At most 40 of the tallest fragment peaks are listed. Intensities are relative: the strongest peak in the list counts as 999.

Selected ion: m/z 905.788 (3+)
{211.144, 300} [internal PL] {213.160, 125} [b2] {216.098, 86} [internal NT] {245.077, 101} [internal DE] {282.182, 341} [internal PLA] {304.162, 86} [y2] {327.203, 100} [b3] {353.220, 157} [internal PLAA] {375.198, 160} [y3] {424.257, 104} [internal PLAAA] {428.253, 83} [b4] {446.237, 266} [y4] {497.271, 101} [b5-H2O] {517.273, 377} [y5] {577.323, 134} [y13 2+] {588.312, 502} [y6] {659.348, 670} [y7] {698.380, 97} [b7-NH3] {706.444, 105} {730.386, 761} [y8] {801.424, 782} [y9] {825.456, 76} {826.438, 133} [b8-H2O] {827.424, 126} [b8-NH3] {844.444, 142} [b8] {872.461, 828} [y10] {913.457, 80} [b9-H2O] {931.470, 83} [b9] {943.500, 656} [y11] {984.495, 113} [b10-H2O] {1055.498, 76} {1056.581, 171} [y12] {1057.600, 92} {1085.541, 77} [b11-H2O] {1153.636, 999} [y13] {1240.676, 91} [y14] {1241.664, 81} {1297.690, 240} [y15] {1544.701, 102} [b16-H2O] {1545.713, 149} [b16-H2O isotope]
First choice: VLNTSSLESATDEAGSPLAAAAAAAAAER
ID confidence: high, 99%
Modifications: none
Explained intensity: 96%
Protein: Neurobeachin-like protein 2 (NBEAL2, Q6ZNJ1)
Protein positions: 1632-1660
Precursor neutral mass: 2714.342 Da
Order taken from the database: V1-L2, S5-E8, A10-A14, E28-R29

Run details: Origin (species): Homo sapiens. Experimental condition: time: 7 h; method: label-free. Protein cleavage by trypsin. Fragmentation type: HCD.